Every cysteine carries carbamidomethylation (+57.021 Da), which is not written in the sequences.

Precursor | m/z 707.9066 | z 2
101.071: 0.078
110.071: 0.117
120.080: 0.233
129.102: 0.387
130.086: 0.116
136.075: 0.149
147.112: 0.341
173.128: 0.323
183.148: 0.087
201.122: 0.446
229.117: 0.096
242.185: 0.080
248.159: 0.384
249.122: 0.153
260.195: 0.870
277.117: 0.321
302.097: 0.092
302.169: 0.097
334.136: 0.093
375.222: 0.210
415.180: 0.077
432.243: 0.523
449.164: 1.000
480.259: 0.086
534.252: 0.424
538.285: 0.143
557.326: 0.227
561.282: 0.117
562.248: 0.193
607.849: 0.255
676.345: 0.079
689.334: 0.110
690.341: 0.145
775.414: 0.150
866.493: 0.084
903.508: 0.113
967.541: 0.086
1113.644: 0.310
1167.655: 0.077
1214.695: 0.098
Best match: TVTPIKVDVVDTK
Assignment confidence: 90%
Competing matches: nothing close
Mods: none
Intensity explained: 38%
Bond coverage: 7 of 12
Precursor neutral mass: 1413.799 Da
Order not shown by the fragments: T1-V2, P4-I5, D8-D11
What each peak is: y1-18 at 129.102 | y1-17 at 130.086 | y1 at 147.112 | a2 at 173.128 | b2 at 201.122 | y2 at 248.159 | b3 at 302.169 | y10^2 at 557.326 | y11^2 at 607.849 | y6 at 676.345 | y7 at 775.414 | y8 at 903.508 | y10 at 1113.644 | b11 at 1167.655 | y11 at 1214.695

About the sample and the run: The material is from Actinia fragacea. Recorded for this sample: extract: SDT buffer protein extract, trypsin digest. Protein digestion was performed with trypsin. Acquisition instrument: Q Exactive HF.